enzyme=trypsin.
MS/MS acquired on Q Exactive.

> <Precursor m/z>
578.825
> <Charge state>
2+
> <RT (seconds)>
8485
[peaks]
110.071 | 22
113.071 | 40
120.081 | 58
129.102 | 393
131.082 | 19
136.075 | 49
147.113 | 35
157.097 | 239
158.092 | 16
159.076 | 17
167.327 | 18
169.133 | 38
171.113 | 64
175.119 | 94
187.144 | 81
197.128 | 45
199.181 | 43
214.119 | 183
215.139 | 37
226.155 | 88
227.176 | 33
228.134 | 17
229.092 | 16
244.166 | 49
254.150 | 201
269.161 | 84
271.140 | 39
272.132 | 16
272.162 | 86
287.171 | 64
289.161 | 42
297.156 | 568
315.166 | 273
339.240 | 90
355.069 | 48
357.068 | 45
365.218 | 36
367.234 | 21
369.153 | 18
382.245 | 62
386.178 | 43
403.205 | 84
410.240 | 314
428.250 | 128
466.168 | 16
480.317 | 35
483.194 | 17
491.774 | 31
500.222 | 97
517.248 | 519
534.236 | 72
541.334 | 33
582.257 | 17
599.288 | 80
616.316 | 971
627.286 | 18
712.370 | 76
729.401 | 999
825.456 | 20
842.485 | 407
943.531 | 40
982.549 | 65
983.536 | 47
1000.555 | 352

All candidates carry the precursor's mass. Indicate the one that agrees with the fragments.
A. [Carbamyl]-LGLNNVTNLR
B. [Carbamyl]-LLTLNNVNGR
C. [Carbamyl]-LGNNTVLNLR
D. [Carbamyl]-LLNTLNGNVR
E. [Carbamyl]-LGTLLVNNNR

E: [Carbamyl]-LGTLLVNNNR.

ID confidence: high, 90%
Matched peaks: 129.102 -> a1, 131.082 -> GT-CO internal, 157.097 -> b1, 158.092 -> y1-NH3, 159.076 -> GT internal, 175.119 -> y1, 187.144 -> TL-CO internal, 197.128 -> TL-H2O internal, 199.181 -> LL-CO internal, 214.119 -> b2, 215.139 -> TL internal, 227.176 -> LL internal, 229.092 -> NN internal, 254.150 -> GTL-H2O internal, 272.132 -> y2-NH3, 272.162 -> GTL internal, 287.171 -> a3, 289.161 -> y2, 297.156 -> b3-H2O, 315.166 -> b3, 386.178 -> y3-NH3, 403.205 -> y3, 410.240 -> b4-H2O, 428.250 -> b4, 491.774 -> y9-H2O²⁺, 500.222 -> y4-NH3, 517.248 -> y4, 541.334 -> b5, 599.288 -> y5-NH3, 616.316 -> y5, 712.370 -> y6-NH3, 729.401 -> y6, 825.456 -> y7-NH3, 842.485 -> y7, 943.531 -> y8, 983.536 -> y9-NH3, 1000.555 -> y9